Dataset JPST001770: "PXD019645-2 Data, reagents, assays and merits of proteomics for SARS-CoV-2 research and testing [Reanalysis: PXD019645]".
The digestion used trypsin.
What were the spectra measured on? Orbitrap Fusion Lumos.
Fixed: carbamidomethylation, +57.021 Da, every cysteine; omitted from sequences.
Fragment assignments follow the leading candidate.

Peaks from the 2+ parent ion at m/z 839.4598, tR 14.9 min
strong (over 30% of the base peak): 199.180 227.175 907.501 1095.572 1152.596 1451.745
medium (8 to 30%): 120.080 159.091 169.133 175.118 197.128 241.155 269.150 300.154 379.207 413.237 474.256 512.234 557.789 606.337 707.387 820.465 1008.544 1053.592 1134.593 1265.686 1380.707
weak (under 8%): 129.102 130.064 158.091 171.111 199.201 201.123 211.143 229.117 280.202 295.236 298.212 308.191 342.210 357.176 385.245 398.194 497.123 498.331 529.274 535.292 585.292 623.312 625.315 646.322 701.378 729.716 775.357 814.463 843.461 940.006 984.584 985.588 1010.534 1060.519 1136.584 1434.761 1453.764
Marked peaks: 175.12 (y1 +R), 379.21 (y3 +GF), 606.34 (y5 +NL), 707.39 (y6 +T), 820.47 (y7 +I), 907.50 (y8 +S), 1008.54 (y9 +T), 1095.57 (y10 +S), 1152.60 (y11 +G), 1265.69 (y12 +L), 1380.71 (y13 +D), 1451.75 (y14 +A), 227.18 (b2 +LI), 298.21 (b3 +A), 413.24 (b4 +D), 158.09 (y1-NH3), 1134.59 (y11-H2O), 280.20 (b3-H2O), 199.18 (a2), 385.25 (a4), 171.11 (internal-LG), 201.12 (internal-SI), 229.12 (internal-DL), 300.15 (internal-IAD), 357.18 (internal-ADLG), 120.08 (immonium F)
Assignment: LIADLGSTSITNLGFR
Certainty: 99%
Competing matches: none close
Elemental formula: C74H124N20O24
Calculated mass: 1676.9097 Da
Precursor error: -2.8 ppm
Matched intensity: 69%
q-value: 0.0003